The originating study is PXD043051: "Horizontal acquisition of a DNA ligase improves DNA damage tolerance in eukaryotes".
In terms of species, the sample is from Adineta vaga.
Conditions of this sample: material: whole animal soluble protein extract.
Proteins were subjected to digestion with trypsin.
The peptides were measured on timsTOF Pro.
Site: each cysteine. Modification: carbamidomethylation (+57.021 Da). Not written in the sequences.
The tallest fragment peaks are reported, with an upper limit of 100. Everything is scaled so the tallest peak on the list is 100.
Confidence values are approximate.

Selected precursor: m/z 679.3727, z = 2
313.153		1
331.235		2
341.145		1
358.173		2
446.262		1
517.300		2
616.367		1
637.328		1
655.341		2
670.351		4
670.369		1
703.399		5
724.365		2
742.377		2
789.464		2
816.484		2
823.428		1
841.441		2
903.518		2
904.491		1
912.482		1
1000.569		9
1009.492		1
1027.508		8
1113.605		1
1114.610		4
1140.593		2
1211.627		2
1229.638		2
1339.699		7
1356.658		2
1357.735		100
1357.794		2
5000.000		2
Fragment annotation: 331.235 -> y3; 446.262 -> y4; 517.300 -> y5; 616.367 -> y6; 703.399 -> y7; 816.484 -> y8; 903.518 -> y9; 1000.569 -> y10; 1114.610 -> y11; 1229.638 -> y12; 358.173 -> b3; 655.341 -> b6; 742.377 -> b7; 841.441 -> b8; 912.482 -> b9; 1027.508 -> b10; 1140.593 -> b11; 1211.627 -> b12; 341.145 -> b3-NH3; 637.328 -> b6-H2O; 724.365 -> b7-H2O; 823.428 -> b8-H2O; 1009.492 -> b10-H2O; 670.369 -> precursor-H2O^2+; 1357.735 -> precursor
Peptide call: KDNPSLSVADIAK 99%
Chemical formula: C58H100N16O21; Calculated monoisotopic mass: 1356.7249 Da; Explained intensity: 88%; Bond coverage: 12 of 12; Measured neutral mass: 1356.731 Da; Residues the ladder does not order: none